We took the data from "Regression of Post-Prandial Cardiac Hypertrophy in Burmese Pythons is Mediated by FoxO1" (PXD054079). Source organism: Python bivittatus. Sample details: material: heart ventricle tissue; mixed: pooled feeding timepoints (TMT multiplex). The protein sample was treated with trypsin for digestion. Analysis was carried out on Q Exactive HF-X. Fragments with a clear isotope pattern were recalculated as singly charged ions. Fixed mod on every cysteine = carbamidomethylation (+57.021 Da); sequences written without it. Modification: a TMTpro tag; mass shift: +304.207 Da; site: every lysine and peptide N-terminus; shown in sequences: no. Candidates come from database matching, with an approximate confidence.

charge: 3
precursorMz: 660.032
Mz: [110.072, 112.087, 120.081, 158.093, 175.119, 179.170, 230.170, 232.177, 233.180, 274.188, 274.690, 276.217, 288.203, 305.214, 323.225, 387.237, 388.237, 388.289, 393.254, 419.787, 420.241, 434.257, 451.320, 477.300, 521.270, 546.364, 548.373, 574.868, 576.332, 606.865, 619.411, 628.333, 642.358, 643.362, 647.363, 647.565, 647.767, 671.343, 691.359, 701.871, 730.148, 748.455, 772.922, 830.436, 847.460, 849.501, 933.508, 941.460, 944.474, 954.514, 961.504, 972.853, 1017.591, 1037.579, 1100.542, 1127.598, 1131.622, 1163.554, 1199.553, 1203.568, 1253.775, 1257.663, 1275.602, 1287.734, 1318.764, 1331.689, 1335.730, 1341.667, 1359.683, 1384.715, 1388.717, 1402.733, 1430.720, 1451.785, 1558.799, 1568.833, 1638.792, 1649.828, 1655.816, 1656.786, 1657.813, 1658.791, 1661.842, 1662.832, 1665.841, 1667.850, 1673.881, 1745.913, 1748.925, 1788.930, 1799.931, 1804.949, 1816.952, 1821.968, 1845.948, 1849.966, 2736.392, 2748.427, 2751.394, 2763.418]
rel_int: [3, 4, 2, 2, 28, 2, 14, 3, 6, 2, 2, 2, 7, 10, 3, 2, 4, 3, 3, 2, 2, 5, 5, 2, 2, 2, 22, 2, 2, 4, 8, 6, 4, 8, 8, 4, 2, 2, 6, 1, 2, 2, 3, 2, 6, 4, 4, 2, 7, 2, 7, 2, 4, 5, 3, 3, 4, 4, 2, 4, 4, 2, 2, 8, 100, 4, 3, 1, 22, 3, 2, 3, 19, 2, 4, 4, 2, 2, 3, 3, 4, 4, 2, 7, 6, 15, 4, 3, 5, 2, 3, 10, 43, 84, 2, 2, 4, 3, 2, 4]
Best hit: EAADRNPATEAPK
Posterior probability: 0.99
PTMs: only the fixed ones
Formula: C72[13C]14H142N20[15N]4O28
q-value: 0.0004
Protein match: Exosome complex component 10 (EXOSC10, A0A9F2Q2K7)
Organism: Python bivittatus
Peak assignments: 112.087 immonium R-NH3 | 274.690 y2++ | 305.214 whole tag | 434.257 b1+ | 451.320 y1+ | 477.300 a2+ | 521.270 b7-NH3++ | 548.373 y2+ | 576.332 b3+ | 619.411 y3+ | 671.343 b10-H2O++ | 691.359 b4+ | 748.455 y4+ | 772.922 y12++ | 830.436 b5-NH3+ | 847.460 b5+ | 849.501 y5+ | 933.508 a6+ | 944.474 b6-NH3+ | 961.504 b6+ | 1017.591 y7+ | 1287.734 y9+ | 1331.689 a10+ | 1341.667 b10-H2O+ | 1359.683 b10+ | 1402.733 a11+ | 1430.720 b11+